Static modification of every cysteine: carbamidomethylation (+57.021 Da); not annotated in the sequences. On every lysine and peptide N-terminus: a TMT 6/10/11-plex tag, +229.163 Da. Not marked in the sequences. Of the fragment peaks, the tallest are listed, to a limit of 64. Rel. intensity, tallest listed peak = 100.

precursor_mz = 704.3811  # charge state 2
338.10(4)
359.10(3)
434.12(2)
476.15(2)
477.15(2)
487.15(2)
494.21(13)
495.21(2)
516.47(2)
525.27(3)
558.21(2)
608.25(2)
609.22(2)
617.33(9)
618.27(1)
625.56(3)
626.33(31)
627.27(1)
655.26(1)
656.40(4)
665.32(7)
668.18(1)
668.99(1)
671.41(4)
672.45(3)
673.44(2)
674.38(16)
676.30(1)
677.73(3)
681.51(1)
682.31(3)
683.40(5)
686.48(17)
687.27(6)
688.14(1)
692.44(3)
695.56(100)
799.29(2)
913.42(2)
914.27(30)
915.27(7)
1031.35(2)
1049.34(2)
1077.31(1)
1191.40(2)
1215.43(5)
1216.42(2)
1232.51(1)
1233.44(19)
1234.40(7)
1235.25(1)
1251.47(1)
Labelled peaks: y3 (494.21), y8 2+ (525.27), b1 (359.10), b4 (671.41), b5 (799.29), b6 (914.27), b8 (1233.44), b8 2+ (617.33), b8-H2O (1215.43), precursor-H2O 2+ (695.56), y3 M+1 (495.21), b6 M+1 (915.27), b8-H2O M+1 (1216.42), b8 M+1 (1234.40)
Peptide: EQALQDYRR (99%)
Modified residues: only the fixed ones
Molecular formula: C57[13C]4H99N18[15N]O19
Monoisotopic mass: 1406.7469 Da
Error: +0.5 ppm
Bond coverage: 5 of 8
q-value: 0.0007
Source protein: Bridging integrator 3 (BIN3, Q9NQY0)
Protein's organism: Homo sapiens

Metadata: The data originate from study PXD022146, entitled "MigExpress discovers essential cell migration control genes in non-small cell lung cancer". Taxonomy: Homo sapiens. The sample: material: cultured cells (cell lysate); medium: RPMI with 10% FBS. The proteins underwent trypsin digestion. For these measurements the instrument was Orbitrap Fusion Lumos and fragmentation was done by CID. Expect fragment mass errors of up to 0.5 m/z.